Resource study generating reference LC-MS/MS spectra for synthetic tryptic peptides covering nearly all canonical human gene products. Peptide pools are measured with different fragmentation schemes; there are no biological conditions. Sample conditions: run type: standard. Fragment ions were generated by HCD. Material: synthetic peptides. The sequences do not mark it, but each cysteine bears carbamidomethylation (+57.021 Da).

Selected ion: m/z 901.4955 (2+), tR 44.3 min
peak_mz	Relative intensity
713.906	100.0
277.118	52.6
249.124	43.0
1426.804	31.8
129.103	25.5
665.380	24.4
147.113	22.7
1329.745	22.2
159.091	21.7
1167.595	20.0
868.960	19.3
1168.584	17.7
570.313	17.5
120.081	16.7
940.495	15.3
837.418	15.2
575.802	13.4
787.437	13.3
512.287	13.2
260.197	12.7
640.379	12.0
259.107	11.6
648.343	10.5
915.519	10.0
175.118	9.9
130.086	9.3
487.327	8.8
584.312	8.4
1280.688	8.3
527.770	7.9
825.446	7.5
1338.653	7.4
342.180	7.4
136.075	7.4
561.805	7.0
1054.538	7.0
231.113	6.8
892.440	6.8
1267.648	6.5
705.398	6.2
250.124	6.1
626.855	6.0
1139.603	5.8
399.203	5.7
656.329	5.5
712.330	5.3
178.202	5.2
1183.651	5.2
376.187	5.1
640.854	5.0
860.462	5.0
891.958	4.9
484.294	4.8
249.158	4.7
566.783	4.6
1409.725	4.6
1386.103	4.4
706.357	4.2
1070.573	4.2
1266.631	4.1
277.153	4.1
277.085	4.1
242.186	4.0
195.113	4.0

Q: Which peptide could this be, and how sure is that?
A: EFVPPFGIKGQDNLIK [very strong]

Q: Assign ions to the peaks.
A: 147.113 = y1 +K; 260.197 = y2 +I; 487.327 = y4 +NL; 787.437 = y7 +GQD; 915.519 = y8 +K; 1329.745 = y12; 665.380 = y12^2; 1426.804 = y13 +P; 713.906 = y13^2; 277.118 = b2 +EF; 376.187 = b3 +V; 129.103 = y1-18; 130.086 = y1-17; 242.186 = y2-18; 705.398 = y13-17^2; 259.107 = b2-18; 706.357 = b13-18^2; 249.124 = a2; 195.113 = int(PP); 342.180 = int(PPF); 399.203 = int(PPFG); 512.287 = int(PPFGI); 640.379 = int(PPFGIK); 120.081 = imm(F)